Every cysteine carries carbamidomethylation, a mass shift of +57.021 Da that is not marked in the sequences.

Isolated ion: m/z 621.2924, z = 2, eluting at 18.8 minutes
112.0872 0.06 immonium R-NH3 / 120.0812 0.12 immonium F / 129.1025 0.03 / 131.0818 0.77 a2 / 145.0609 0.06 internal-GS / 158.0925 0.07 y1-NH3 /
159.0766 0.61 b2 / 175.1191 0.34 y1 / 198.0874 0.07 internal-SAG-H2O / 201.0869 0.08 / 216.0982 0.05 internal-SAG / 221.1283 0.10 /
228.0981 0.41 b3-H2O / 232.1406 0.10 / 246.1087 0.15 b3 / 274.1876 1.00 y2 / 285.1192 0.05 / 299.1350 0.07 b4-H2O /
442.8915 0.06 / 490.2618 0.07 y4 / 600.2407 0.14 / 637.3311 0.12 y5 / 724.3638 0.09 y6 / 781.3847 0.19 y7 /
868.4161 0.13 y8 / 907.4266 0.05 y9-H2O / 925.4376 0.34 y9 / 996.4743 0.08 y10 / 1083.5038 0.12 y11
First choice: SASAGSGSFTDVR (firm)
Modifications: none | Monoisotopic mass: 1240.5684 Da | Matched intensity: 90% | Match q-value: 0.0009 | Species: Mus musculus | Observed mass: 1240.570 Da | Cleavage: one end was not made by the enzyme

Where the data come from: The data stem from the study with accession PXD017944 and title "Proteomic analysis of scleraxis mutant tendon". Taxon: Mus musculus. Sample details: material: plantaris tendon; genotype: wild type; treatment: mechanical overload; time: 7 days overload; extract: 4 M guanidine-HCl soluble fraction. Cleavage enzyme: trypsin. The instrument used was Q Exactive.